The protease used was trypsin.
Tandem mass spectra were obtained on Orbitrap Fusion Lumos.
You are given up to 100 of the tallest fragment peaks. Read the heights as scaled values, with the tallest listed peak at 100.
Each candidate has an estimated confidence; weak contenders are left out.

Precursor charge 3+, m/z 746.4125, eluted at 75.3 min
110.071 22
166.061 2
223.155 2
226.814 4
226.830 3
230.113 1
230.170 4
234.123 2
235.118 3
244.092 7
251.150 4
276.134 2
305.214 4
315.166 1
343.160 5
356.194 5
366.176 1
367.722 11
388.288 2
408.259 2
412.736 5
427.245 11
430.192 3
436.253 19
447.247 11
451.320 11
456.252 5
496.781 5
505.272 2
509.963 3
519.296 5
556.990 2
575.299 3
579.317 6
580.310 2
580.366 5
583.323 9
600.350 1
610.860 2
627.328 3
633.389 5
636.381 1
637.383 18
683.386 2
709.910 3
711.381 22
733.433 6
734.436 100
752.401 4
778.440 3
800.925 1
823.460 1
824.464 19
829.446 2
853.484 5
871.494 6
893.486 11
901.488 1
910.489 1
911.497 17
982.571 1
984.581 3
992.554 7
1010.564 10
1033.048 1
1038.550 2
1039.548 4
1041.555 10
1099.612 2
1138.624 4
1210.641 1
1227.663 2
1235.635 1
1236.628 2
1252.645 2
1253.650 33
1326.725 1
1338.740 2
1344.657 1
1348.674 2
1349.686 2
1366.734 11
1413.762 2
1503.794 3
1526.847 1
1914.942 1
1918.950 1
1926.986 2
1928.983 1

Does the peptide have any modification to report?
Yes, the following: a TMTpro tag on the N-terminus and a TMTpro tag on K14.

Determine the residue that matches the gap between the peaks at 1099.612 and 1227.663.
Peak-to-peak difference 128.051; matches glutamine (Q), residue mass 128.059.

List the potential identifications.
1. [TMTpro]-MFQLSVQDIHPGEK[TMTpro] (99%)

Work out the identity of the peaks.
[(734.44, "y4"), (1253.65, "b8"), (711.38, "b3"), (110.07, "immonium H"), (436.25, "b1"), (824.46, "b4"), (637.38, "y3"), (911.50, "b5"), (451.32, "y1"), (1366.73, "b9"), (427.25, "y5-H2O^2"), (367.72, "y4^2"), (893.49, "b5-H2O"), (1010.56, "b6"), (583.32, "b2"), (244.09, "int QD"), (992.55, "b6-H2O"), (871.49, "y5"), (853.48, "y5-H2O"), (580.37, "y2"), (343.16, "int VQD"), (1138.62, "b7"), (251.15, "int IH"), (305.21, "cleaved tag"), (752.40, "b10^2"), (235.12, "int HP"), (430.19, "int SVQD"), (1503.79, "b10"), (984.58, "y6"), (1338.74, "a9"), (408.26, "a1"), (683.39, "a3"), (1099.61, "y7"), (223.16, "int IH-CO"), (1236.63, "b8-NH3"), (1413.76, "y10"), (1227.66, "y8"), (276.13, "int FQ"), (1210.64, "y8-NH3"), (982.57, "a6"), (315.17, "int SVQ"), (366.18, "int DIH"), (901.49, "y13^2"), (800.93, "b11^2"), (1526.85, "y11"), (1326.73, "y9"), (1235.64, "b8-H2O")]

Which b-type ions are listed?
b1, b2, b3, b4, b5, b6, b7, b8, b9, b10 and b11.

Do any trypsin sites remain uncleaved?
Zero missed sites.

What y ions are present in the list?
y1, y2, y3, y4, y5, y6, y7, y8, y9, y10, y11 and y13.

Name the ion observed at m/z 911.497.
m/z 911.497 is identified as b5, representing the first 5 residues (MFQLS), charge 1+.